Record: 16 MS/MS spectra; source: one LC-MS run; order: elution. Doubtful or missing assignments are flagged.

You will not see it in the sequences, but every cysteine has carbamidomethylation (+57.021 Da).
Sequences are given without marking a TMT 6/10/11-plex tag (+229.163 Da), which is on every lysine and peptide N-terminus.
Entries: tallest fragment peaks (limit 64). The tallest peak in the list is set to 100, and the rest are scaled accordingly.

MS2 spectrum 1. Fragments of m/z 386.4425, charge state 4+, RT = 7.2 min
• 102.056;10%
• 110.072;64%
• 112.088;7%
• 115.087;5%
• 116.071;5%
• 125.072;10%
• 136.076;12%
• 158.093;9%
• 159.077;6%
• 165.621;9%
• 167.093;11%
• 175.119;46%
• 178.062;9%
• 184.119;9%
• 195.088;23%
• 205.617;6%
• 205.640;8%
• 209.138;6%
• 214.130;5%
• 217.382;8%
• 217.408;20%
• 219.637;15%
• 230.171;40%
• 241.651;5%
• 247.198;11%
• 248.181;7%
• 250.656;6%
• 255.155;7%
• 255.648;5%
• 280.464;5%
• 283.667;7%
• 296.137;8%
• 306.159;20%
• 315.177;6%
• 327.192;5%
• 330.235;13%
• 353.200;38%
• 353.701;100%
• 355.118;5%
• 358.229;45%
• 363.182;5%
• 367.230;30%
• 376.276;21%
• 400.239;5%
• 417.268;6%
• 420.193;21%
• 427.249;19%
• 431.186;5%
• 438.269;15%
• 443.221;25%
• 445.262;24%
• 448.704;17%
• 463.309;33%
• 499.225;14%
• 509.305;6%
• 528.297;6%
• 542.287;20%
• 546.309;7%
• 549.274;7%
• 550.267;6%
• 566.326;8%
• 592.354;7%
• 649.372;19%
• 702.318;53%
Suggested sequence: QSTTGHCVHMR
Assignment confidence: 0.99
Could also be: n/a
Precursor mass error: +1.0 ppm
Explained peaks: 110.072: imm H; 702.318: y(5); 175.119: y(1); 358.229: b(1); 230.171: cleaved tag; 443.221: y(3); 445.262: b(2); 195.088: int(GH); 420.193: y(6)++; 542.287: y(4); 306.159: y(2); 427.249: b(2)-H2O; 448.704: y(7)++; 499.225: y(8)++; 330.235: a(1); 167.093: int(GH-CO); 158.093: y(1)-NH3; 296.137: int(TGH); 546.309: b(3); 112.088: imm R-NH3; 417.268: a(2); 528.297: b(3)-H2O; 159.077: int(TG); 280.464: y(6)+++; 355.118: int(GHC)

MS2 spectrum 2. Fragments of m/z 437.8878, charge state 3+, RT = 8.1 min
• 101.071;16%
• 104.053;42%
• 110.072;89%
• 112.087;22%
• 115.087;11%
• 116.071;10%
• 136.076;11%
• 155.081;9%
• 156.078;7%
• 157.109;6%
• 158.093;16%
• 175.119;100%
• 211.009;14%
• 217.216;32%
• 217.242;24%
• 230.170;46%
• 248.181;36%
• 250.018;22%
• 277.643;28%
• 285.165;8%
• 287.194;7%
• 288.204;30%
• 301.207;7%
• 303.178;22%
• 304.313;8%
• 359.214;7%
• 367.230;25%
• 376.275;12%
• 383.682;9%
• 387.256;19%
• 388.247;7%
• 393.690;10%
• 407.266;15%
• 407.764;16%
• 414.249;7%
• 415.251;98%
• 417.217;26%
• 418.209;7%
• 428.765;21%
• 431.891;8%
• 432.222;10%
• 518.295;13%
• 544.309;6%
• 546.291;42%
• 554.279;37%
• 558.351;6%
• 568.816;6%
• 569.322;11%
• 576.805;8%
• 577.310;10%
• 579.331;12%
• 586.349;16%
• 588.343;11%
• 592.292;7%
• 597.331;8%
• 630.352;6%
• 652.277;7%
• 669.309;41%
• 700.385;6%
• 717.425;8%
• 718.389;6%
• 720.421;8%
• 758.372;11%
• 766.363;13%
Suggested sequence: GQMPN(deam)HNQR
Assignment confidence: 0.99
Could also be: n/a
Precursor mass error: +4.8 ppm
Explained peaks: 175.119: y(1); 415.251: b(2); 110.072: imm H; 230.170: cleaved tag; 104.053: imm M; 546.291: b(3); 669.309: y(5); 554.279: y(4); 277.643: y(4)++; 417.217: y(3); 112.087: imm R-NH3; 303.178: y(2); 387.256: a(2); 158.093: y(1)-NH3; 101.071: imm Q; 518.295: a(3); 766.363: y(6); 758.372: b(5); 383.682: y(6)++; 285.165: y(2)-H2O; 652.277: y(5)-NH3; 287.194: b(1); 157.109: y(1)-H2O

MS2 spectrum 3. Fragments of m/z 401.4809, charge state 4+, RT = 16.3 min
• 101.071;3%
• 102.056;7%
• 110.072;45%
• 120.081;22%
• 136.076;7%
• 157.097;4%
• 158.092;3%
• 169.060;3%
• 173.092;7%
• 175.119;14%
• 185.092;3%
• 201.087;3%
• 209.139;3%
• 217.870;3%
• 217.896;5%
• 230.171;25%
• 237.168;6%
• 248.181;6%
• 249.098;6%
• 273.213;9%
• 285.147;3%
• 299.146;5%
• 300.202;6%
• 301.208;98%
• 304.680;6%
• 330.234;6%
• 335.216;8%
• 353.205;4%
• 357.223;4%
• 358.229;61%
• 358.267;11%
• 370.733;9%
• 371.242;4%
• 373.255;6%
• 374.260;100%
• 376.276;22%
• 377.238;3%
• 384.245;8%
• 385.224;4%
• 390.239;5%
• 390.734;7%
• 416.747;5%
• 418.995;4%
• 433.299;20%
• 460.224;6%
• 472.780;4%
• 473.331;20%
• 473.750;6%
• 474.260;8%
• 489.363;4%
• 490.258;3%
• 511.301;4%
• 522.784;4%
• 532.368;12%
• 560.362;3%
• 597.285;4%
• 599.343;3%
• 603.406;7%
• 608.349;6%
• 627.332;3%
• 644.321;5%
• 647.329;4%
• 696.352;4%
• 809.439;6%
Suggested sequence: DN(deam)HVIHPSPK
Assignment confidence: 0.90
Could also be: n/a
Precursor mass error: +0.8 ppm
Explained peaks: 110.072: imm H; 230.171: cleaved tag; 376.276: y(1); 473.331: y(2); 358.267: y(1)-H2O; 460.224: b(2); 237.168: y(2)++; 473.750: b(6)++; 809.439: b(5); 299.146: b(3)++; 597.285: b(3); 696.352: b(4); 560.362: y(3)

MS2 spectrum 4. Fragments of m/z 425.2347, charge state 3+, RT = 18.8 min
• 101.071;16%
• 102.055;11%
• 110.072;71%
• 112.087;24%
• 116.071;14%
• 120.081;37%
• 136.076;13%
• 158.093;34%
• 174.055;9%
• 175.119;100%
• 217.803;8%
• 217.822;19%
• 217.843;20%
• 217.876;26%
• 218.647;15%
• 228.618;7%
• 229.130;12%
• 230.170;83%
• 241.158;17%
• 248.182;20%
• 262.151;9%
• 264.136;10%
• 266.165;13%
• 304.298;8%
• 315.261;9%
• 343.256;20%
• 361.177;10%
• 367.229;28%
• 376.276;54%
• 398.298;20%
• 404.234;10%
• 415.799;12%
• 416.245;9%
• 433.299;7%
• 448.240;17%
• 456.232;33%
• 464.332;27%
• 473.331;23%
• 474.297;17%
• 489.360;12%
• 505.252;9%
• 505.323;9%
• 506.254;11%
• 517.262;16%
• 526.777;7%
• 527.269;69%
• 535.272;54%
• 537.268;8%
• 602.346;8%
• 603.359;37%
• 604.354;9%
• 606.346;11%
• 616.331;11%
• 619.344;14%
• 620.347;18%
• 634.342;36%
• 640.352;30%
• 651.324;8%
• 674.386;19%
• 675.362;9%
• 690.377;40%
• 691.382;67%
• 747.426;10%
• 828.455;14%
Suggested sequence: W(diox)SVLAGHSR
Assignment confidence: 0.90
Could also be: n/a
Precursor mass error: +3.5 ppm
Explained peaks: 175.119: y(1); 230.170: cleaved tag; 110.072: imm H; 527.269: y(5); 535.272: b(2); 634.342: b(3); 158.093: y(1)-NH3; 456.232: y(4); 640.352: y(6); 112.087: imm R-NH3; 448.240: b(1); 517.262: b(2)-H2O; 616.331: b(3)-H2O; 606.346: a(3); 747.426: b(4); 264.136: y(5)++; 262.151: y(2); 228.618: y(4)++

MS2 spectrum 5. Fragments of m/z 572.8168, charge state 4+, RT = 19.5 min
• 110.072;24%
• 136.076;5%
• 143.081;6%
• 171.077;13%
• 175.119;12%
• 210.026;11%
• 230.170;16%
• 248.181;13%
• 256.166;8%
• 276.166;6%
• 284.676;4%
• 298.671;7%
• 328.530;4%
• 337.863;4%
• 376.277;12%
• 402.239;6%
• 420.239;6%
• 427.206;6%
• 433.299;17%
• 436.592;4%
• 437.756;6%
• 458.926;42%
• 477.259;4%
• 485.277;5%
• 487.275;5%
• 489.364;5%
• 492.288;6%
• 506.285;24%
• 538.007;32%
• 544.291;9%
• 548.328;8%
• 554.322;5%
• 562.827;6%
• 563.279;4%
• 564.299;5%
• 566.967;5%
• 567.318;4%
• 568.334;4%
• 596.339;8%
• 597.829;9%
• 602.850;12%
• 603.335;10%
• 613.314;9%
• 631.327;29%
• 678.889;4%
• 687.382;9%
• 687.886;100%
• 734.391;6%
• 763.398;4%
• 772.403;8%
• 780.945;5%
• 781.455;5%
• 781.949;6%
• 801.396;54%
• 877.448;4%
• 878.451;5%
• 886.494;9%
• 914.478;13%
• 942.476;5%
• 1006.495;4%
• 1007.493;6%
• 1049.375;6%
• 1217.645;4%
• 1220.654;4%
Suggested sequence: GEAGSP(ox)GIP(ox)GP(ox)KGEDGK
Assignment confidence: 0.70
Could also be: n/a
Explained peaks: 687.886: y(9)++; 801.396: b(7); 458.926: y(9)+++; 631.327: b(5); 433.299: y(2); 230.170: cleaved tag; 171.077: int(P(ox)G); 914.478: b(8); 376.277: y(1); 602.850: y(7)++; 603.335: a(5); 544.291: b(4); 613.314: b(5)-H2O; 548.328: y(3); 772.403: int(P(ox)KGED); 734.391: y(5); 402.239: y(7)+++; 143.081: int(P(ox)G-CO); 487.275: b(3); 678.889: y(9)-H2O++

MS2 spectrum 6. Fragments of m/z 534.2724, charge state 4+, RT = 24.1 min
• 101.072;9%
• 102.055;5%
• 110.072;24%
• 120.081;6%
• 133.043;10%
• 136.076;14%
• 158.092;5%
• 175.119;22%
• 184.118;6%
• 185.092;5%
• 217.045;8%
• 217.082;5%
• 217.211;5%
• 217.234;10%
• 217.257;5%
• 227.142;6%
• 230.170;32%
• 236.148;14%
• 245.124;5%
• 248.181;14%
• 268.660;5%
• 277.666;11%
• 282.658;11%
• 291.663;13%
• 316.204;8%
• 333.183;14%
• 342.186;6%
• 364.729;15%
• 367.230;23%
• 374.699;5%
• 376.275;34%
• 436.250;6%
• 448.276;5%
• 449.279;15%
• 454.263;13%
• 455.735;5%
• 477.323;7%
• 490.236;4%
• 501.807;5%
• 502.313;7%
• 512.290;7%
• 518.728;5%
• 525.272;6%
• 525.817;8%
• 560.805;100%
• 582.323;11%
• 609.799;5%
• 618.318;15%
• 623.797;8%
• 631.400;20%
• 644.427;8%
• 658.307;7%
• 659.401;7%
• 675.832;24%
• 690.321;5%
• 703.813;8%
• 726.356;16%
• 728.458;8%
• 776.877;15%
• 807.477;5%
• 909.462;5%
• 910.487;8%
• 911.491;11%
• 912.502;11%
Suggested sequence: HSQTTDDPLCPPGTK with a sodium ion in place of a proton (+21.982 Da); the site is not settled
Assignment confidence: 0.90
Could also be: n/a
Explained peaks: 376.275: y(1); 230.170: cleaved tag; 675.832: y(10)++; 110.072: imm H; 367.230: b(1); 631.400: y(4); 726.356: y(11)++; 364.729: y(5)++; 618.318: y(9)++; 776.877: y(12)++; 333.183: b(4)-H2O++; 454.263: b(2); 291.663: b(3)++; 282.658: b(3)-H2O++; 582.323: b(3); 133.043: imm C(cam); 101.072: imm Q; 316.204: y(4)++; 728.458: y(5); 703.813: b(10)++; 623.797: b(9)++; 477.323: y(2); 342.186: b(4)++; 436.250: b(2)-H2O; 184.118: b(1)++; 609.799: y(9)-NH3++; 518.728: b(7)++; 217.082: int(TD)

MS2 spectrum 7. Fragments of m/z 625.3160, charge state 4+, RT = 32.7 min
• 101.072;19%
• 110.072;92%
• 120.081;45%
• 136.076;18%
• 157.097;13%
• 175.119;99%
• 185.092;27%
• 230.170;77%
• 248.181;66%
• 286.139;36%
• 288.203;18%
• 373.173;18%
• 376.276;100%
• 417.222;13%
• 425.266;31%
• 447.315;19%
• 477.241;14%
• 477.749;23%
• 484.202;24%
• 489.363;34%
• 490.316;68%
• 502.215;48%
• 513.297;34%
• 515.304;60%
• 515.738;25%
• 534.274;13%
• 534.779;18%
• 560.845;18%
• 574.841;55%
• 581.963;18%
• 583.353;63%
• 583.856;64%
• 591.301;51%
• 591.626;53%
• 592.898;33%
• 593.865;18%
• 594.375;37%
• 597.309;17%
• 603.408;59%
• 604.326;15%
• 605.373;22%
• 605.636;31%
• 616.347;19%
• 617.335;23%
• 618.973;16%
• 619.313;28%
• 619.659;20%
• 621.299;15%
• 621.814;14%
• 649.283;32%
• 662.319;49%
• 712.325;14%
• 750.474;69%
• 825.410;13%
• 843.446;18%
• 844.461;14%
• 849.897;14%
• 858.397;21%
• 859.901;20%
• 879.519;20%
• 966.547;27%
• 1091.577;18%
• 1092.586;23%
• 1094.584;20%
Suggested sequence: unassigned

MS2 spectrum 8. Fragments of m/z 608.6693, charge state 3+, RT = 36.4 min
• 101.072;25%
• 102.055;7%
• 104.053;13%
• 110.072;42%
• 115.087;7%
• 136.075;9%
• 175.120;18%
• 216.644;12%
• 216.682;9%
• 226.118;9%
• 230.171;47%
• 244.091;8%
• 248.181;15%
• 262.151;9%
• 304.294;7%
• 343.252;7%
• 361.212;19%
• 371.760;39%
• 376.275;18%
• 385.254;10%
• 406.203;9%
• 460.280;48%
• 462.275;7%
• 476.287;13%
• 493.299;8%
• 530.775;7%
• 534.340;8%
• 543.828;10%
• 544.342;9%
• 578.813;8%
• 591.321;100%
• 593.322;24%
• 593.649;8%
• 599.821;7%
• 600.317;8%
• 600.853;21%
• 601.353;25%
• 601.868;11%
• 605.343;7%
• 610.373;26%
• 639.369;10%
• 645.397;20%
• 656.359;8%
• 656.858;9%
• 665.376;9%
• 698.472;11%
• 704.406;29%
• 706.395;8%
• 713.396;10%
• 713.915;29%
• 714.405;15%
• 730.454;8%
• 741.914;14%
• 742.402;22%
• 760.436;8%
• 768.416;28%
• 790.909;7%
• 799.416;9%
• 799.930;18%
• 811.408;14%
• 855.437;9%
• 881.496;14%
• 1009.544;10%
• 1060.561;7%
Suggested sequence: LLLEAGADPTVHDSR at M+1
Assignment confidence: 0.30
Could also be: n/a
Explained peaks: 230.171: cleaved tag; 110.072: imm H; 175.120: y(1); 811.408: y(7); 698.472: b(4); 262.151: y(2); 406.203: y(7)++; 102.055: imm E; 343.252: b(1)

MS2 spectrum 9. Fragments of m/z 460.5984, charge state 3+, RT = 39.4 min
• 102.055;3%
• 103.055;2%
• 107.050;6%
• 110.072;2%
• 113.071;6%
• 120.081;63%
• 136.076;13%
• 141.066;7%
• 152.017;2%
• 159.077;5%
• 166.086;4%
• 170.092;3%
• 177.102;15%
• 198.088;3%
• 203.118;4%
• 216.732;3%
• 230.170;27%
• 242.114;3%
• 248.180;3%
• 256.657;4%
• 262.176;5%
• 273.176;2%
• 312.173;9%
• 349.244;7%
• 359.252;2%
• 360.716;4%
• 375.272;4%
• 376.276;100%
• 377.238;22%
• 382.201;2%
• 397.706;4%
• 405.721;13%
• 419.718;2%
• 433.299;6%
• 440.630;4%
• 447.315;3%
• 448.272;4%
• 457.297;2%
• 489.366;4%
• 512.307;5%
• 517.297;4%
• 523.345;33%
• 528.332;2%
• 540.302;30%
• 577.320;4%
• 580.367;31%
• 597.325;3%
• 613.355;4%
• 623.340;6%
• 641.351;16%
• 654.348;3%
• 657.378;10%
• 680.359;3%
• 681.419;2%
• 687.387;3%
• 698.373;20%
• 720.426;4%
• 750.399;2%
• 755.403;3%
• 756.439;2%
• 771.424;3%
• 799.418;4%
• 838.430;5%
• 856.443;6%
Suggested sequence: FYTGTGFK at M+1
Assignment confidence: 0.99
Could also be: n/a
Explained peaks: 376.276: y(1); 120.081: imm F; 523.345: y(2); 580.367: y(3); 540.302: b(2); 230.170: cleaved tag; 377.238: b(1); 698.373: b(4); 641.351: b(3); 136.076: imm Y; 349.244: a(1); 141.066: int(TG-H2O); 623.340: b(3)-H2O; 856.443: b(6); 512.307: a(2); 262.176: y(2)++; 838.430: b(6)-H2O; 159.077: int(TG); 360.716: y(5)-H2O++; 613.355: a(3); 720.426: y(5)-H2O; 799.418: b(5); 771.424: a(5); 680.359: b(4)-H2O; 681.419: y(4); 359.252: y(1)-NH3

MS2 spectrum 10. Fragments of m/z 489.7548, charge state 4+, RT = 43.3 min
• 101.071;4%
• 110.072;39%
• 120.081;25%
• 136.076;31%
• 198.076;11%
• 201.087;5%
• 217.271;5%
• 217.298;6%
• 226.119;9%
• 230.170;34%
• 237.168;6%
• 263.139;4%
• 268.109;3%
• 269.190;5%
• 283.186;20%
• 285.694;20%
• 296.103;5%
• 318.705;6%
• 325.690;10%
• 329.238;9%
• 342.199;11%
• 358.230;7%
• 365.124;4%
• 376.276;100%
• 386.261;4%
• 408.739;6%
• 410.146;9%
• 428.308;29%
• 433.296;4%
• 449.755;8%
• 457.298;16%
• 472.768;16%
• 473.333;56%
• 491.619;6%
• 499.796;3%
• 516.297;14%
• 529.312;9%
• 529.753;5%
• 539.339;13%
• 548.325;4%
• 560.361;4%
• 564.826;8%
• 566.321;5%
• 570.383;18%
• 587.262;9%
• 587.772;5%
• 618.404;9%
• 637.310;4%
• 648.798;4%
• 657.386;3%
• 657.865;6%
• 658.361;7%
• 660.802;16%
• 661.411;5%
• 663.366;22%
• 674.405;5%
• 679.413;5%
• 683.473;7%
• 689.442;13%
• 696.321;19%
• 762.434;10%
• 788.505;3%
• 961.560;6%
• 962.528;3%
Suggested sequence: VVHAFDMEDLGDK + a sodium ion in place of a proton (+21.982 Da) (site open)
Assignment confidence: 0.90
Could also be: n/a
Explained peaks: 376.276: y(1); 110.072: imm H; 230.170: cleaved tag; 428.308: b(2); 120.081: imm F; 283.186: b(3)++; 696.321: y(10)++; 660.802: y(9)++; 587.262: y(8)++; 329.238: b(1); 449.755: b(6)++; 318.705: b(4)++; 529.753: y(7)++; 661.411: y(4); 548.325: y(3)

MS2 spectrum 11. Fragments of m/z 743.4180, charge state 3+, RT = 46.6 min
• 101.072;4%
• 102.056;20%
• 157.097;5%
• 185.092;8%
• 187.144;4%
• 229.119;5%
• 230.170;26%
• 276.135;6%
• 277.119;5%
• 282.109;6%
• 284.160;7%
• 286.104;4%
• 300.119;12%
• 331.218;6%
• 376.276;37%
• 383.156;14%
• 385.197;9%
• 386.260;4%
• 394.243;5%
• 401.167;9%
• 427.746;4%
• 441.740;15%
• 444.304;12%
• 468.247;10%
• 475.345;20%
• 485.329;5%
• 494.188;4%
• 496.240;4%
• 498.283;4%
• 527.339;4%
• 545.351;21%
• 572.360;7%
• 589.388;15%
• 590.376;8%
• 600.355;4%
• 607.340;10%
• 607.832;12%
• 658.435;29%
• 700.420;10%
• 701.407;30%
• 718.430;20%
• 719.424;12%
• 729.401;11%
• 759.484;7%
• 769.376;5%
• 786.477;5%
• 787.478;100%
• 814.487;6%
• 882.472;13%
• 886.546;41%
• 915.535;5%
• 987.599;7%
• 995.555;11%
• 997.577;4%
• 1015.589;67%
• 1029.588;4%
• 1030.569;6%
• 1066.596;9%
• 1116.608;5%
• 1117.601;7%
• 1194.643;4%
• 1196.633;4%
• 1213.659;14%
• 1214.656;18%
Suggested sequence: TITLEVEPSDT(-h2o)IENVK
Assignment confidence: 0.35
Could also be: TITLEVEPSD(-h2o)TIENVK (0.25); TITLEVEPS(-h2o)DTIENVK (0.25)
Explained peaks (best match): 787.478: b(5); 1015.589: b(7); 886.546: b(6); 376.276: y(1); 701.407: y(4)-NH3; 658.435: b(4); 230.170: cleaved tag; 545.351: b(3); 102.056: imm E; 718.430: y(4); 475.345: y(2); 1214.656: y(9) iso1; 589.388: y(3); 1213.659: y(9); 383.156: int(PSDT(-h2o)); 300.119: int(PSD); 444.304: b(2); 607.340: y(9)++; 700.420: y(4)-H2O; 185.092: int(PS); 759.484: a(5); 572.360: y(3)-NH3; 987.599: a(7); 331.218: b(1); 282.109: int(PSD-H2O); 814.487: y(5)-NH3; 157.097: int(PS-CO); 1116.608: y(8); 229.119: int(EV); 527.339: b(3)-H2O; 286.104: int(SDT(-h2o)); 997.577: b(7)-H2O; 496.240: int(PSDT(-h2o)I); 1029.588: y(7); 1196.633: y(9)-NH3

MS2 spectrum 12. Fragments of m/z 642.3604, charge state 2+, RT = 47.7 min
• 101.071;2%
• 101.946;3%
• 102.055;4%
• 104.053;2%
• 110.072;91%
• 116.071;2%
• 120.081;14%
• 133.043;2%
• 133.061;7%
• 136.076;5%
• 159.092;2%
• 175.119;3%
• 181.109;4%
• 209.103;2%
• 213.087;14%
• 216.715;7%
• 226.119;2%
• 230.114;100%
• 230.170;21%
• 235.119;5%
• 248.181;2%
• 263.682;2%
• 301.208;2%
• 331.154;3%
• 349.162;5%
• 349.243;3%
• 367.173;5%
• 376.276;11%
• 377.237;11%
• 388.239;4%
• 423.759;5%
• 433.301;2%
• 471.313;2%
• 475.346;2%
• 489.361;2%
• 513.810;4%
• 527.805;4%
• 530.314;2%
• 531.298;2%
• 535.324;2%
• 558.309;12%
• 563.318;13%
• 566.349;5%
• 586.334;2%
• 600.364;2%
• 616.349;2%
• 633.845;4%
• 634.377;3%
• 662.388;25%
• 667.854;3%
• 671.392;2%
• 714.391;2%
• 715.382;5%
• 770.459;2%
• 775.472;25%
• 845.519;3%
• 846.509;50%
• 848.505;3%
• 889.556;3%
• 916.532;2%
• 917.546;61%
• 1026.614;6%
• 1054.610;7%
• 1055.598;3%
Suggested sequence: FWVLAAHPN
Assignment confidence: 0.99
Could also be: n/a
Precursor mass error: +2.9 ppm
Explained peaks: 230.114: y(2); 110.072: imm H; 917.546: b(6); 846.509: b(5); 775.472: b(4); 662.388: b(3); 230.170: cleaved tag; 120.081: imm F; 213.087: y(2)-NH3; 563.318: b(2); 377.237: b(1); 1054.610: b(7); 133.061: y(1); 1026.614: a(7); 235.119: int(HP); 349.162: y(3)-H2O; 367.173: y(3); 527.805: b(7)++; 633.845: parent-NH3++; 181.109: int(AH-CO); 349.243: a(1); 889.556: a(6); 209.103: int(AH); 535.324: a(2); 159.092: imm W

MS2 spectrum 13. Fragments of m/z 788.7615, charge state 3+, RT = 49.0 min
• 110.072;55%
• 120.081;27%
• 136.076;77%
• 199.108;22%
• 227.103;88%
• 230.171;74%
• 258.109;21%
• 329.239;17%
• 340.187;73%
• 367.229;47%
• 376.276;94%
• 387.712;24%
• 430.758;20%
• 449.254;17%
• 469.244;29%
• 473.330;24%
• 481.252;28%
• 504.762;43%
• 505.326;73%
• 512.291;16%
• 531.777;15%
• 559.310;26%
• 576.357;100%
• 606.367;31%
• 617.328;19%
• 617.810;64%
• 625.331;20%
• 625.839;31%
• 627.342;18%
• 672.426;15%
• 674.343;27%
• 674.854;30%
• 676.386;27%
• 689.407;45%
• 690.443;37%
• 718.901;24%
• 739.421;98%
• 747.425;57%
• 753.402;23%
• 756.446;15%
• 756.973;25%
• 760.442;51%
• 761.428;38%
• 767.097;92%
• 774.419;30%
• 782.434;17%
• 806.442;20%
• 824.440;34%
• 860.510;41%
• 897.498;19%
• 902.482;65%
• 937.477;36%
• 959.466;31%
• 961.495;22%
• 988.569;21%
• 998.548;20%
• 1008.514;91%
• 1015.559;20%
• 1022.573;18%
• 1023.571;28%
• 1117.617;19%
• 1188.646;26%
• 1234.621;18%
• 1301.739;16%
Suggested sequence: VEFAALQEALTHAM(ox)TEK at M+1
Assignment confidence: 0.99
Could also be: n/a
Explained peaks: 376.276: y(1); 767.097: parent-CH4SO+++; 230.171: cleaved tag; 505.326: y(2); 747.425: b(5); 110.072: imm H; 760.442: y(5)-CH4SO; 689.407: y(4)-CH4SO; 860.510: b(6); 761.428: b(12)-H2O++; 824.440: y(5); 606.367: y(3); 481.252: y(6)++; 676.386: b(4); 120.081: imm F; 1188.646: b(9); 753.402: y(4); 961.495: y(6); 988.569: b(7); 998.548: y(7)-CH4SO; 897.498: y(6)-CH4SO; 1117.617: b(8); 329.239: b(1); 782.434: parent-H2O+++; 449.254: y(6)-CH4SO++; 1301.739: b(10); 531.777: y(7)++

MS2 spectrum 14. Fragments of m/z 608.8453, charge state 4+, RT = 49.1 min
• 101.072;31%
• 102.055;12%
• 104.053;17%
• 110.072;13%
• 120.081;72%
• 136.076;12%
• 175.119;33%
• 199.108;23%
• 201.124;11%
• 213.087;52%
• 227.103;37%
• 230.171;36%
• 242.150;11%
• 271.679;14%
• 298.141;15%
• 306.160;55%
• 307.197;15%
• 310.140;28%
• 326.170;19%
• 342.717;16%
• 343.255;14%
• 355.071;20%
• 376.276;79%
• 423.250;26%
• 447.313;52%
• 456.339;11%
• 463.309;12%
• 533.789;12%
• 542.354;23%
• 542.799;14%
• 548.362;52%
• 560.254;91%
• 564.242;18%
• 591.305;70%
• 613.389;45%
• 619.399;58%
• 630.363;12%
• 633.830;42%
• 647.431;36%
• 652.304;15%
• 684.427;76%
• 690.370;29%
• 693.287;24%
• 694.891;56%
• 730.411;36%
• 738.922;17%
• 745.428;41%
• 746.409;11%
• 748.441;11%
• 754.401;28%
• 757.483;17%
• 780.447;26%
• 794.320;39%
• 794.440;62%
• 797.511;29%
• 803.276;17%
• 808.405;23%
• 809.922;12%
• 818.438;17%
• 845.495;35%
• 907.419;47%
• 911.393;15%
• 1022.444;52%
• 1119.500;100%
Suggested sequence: ALQAAIQQLAEAQPEATAK with a sodium ion in place of a proton (+21.982 Da) (unlocalised)
Assignment confidence: 0.90
Could also be: n/a
Explained peaks: 376.276: y(1); 684.427: b(5); 619.399: y(4); 447.313: y(2); 548.362: y(3); 613.389: b(4); 633.830: y(10)++; 230.171: cleaved tag; 845.495: y(6); 101.072: imm Q; 797.511: b(6); 690.370: y(11)++; 754.401: y(12)++; 423.250: y(6)++; 542.354: b(3); 818.438: y(13)++; 298.141: int(PEA); 809.922: y(13)-NH3++; 102.055: imm E; 748.441: y(5)

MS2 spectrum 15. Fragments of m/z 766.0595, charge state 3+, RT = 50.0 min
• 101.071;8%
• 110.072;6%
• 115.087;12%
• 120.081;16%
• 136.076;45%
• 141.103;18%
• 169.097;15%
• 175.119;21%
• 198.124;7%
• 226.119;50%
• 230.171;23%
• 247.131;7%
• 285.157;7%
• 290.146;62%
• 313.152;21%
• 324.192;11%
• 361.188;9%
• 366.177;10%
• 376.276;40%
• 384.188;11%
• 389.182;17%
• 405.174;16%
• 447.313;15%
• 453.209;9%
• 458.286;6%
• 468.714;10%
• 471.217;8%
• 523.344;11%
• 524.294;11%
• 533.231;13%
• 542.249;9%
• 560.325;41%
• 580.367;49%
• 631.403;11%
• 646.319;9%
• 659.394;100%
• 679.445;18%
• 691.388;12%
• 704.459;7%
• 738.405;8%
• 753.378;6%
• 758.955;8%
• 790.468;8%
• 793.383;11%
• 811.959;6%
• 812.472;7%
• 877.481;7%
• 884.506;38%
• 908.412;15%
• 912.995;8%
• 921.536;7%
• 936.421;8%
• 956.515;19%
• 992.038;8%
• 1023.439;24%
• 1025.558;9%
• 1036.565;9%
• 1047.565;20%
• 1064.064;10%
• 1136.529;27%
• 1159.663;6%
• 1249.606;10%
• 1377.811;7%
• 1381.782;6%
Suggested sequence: TTQVPQYILDDFIQN(deam)DR
Assignment confidence: 0.99
Could also be: n/a
Precursor mass error: -0.8 ppm
Explained peaks: 659.394: b(4); 290.146: y(2); 226.119: int(PQ); 136.076: imm Y; 560.325: b(3); 884.506: b(6); 1136.529: y(9); 1023.439: y(8); 230.171: cleaved tag; 175.119: y(1); 1047.565: b(7); 389.182: int(PQY); 120.081: imm F; 405.174: y(3); 908.412: y(7); 533.231: y(4); 631.403: a(4); 793.383: y(6); 1249.606: y(10); 646.319: y(5); 101.071: imm Q; 198.124: int(PQ-CO)

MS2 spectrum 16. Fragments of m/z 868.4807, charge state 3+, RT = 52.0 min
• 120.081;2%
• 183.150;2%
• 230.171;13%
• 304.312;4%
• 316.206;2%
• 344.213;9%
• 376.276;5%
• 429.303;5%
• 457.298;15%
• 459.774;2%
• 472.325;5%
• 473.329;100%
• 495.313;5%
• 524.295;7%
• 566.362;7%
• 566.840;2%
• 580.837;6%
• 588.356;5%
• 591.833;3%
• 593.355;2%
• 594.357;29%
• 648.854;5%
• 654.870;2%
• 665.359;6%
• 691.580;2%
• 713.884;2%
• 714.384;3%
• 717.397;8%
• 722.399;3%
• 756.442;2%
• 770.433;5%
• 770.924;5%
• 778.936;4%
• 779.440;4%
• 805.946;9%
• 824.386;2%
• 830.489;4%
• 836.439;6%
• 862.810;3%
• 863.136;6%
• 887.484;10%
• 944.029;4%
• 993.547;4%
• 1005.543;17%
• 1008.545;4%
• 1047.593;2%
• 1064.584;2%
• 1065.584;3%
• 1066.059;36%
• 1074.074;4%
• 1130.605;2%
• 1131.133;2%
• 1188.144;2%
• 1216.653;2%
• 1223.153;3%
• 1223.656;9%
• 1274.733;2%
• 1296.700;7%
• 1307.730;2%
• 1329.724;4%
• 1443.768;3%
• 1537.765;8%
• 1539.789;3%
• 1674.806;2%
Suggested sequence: not identified

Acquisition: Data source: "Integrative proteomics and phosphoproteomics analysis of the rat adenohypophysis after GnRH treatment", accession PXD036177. The sample analysed here came from Rattus norvegicus. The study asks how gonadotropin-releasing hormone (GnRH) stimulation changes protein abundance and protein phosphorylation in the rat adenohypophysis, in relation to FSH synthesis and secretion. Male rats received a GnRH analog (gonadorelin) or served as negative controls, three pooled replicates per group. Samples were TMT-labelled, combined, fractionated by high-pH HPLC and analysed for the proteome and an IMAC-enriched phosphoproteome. Proteins were cut into peptides with trypsin. The fragmentation method was HCD, and the measurements were made on Q Exactive HF.